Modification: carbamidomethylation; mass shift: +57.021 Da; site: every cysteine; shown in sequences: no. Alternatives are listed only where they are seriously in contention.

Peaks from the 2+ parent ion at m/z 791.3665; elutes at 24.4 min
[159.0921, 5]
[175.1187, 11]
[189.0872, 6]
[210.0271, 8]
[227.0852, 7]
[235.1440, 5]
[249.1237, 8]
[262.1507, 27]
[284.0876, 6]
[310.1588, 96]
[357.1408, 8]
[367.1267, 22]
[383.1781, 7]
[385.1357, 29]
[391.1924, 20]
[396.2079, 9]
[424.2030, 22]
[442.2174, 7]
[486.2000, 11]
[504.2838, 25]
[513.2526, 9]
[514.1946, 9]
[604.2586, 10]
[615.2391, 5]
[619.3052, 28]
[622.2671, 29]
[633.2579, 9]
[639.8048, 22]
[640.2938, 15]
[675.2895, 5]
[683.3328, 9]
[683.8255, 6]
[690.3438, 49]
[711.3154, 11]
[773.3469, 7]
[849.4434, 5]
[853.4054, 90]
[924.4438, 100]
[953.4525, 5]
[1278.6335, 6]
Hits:
1. ESSK[Biotin]AYADIESR - highly likely, 90%
Precursor error: +2.8 ppm | Explained intensity: 54% | Cleavages seen: 10 of 11 | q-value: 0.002
Peaks accounted for: {"175.1187": "y1", "262.1507": "y2", "391.1924": "y3", "504.2838": "y4", "619.3052": "y5", "690.3438": "y6", "853.4054": "y7", "924.4438": "y8", "1278.6335": "y9", "639.8048": "y9^2", "683.3328": "y10^2", "711.3154": "b5-18", "189.0872": "a2", "513.2526": "SK[Biotin]A internal"}

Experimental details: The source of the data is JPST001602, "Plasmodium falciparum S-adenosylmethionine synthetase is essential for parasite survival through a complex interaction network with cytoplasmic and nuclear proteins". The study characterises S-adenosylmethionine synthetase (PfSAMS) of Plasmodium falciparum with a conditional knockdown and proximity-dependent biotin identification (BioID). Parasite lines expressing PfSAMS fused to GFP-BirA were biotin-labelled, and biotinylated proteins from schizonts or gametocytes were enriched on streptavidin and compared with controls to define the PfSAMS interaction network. Sample conditions: organism: Plasmodium falciparum; strain: NF54; extract: streptavidin pull-down of biotinylated proteins; method: nanoLC-MS/MS Orbitrap Exploris 480 DDA positive mode. Peptides were generated by digestion with trypsin. Ion dissociation was performed by HCD.